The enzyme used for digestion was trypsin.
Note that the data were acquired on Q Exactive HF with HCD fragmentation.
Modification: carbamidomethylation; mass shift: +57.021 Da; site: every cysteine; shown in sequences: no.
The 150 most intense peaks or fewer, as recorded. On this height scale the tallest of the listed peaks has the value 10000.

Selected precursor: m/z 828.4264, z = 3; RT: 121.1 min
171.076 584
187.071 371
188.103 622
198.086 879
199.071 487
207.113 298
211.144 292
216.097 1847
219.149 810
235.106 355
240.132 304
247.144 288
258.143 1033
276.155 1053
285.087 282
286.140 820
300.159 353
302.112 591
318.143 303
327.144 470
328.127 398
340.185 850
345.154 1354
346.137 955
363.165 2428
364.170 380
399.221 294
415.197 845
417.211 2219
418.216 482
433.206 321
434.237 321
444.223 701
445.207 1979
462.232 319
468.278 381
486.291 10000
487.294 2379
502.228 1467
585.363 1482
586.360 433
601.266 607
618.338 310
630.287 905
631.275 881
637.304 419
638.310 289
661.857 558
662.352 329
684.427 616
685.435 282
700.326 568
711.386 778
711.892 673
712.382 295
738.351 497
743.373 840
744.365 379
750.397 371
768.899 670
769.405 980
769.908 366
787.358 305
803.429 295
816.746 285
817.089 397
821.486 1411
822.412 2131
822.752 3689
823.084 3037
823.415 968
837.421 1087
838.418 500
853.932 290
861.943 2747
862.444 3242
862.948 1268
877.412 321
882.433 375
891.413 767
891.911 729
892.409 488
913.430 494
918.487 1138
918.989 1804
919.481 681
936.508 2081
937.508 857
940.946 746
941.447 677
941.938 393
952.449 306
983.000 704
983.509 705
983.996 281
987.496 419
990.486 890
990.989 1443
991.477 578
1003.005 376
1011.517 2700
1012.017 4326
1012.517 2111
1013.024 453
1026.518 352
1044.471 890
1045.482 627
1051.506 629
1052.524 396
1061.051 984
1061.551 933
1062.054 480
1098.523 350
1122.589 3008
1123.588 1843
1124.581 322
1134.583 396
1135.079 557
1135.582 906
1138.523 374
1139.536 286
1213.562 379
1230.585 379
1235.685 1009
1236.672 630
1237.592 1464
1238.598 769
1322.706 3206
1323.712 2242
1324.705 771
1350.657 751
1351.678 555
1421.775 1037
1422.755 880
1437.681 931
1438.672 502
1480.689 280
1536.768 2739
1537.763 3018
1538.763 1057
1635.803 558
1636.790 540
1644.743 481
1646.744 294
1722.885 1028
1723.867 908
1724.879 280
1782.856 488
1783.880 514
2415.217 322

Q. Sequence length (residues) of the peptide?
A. Number of residues: 21.

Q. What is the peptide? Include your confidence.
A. QSFVGEIWDVSLWDHVVPLEK - 99%

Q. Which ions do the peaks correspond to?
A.
486.291,y4
1012.017,y17^2+ M+1
822.752,parent-17^3+
862.444,y14^2+ M+1
1322.706,y11
823.084,parent-17^3+ M+1
1122.589,y9
861.943,y14^2+
1011.517,y17^2+
363.165,b3
487.294,y4 M+1
1323.712,y11 M+1
822.412,parent-18^3+
1012.517,y17^2+ M+2
936.508,y8
445.207,b4-17
216.097,b2
1123.588,y9 M+1
918.989,y15^2+ M+1
585.363,y5
502.228,b5-17
990.989,b17-18^2+ M+1
821.486,y7
345.154,b3-18
862.948,y14^2+ M+2
918.487,y15^2+
276.155,y2
1421.775,y12
258.143,y2-18
1722.885,y14
1235.685,y10
1061.051,y18^2+
769.405,y13^2+ M+1
823.415,parent-17^3+ M+2
346.137,b3-17
1061.551,y18^2+ M+1
1135.582,y19^2+ M+2
630.287,b6-18
990.486,b17-18^2+
1044.471,b9-18
631.275,b6-17
198.086,b2-18
937.508,y8 M+1
340.185,internal PLE
415.197,internal IWD
743.373,b7-18
286.140,internal VGE
219.149,internal FV-28
711.386,y12^2+
1324.705,y11 M+2
891.413,b15-18^2+
940.946,b16-18^2+
891.911,b15-18^2+ M+1
983.509,y16^2+ M+1
983.000,y16^2+
444.223,b4-18
941.447,b16-18^2+ M+1
711.892,y12^2+ M+1
768.899,y13^2+
1045.482,b9-18 M+1
188.103,a2
684.427,y6
302.112,internal WD
661.857,y11^2+
1135.079,y19^2+ M+1
892.409,b15-18^2+ M+2
199.071,b2-17
1062.054,y18^2+ M+2
1013.024,y17^2+ M+3
1134.583,y19^2+
468.278,y4-18
364.170,b3 M+1
1230.585,b11-18
1003.005,y17-17^2+
187.071,internal GE
769.908,y13^2+ M+2
235.106,internal SF
1124.581,y9 M+2
433.206,internal FVGE
434.237,a4
462.232,b4
618.338,y10^2+
207.113,internal SF-28
399.221,internal VGEI
211.144,internal PL
247.144,internal FV
685.435,y6 M+1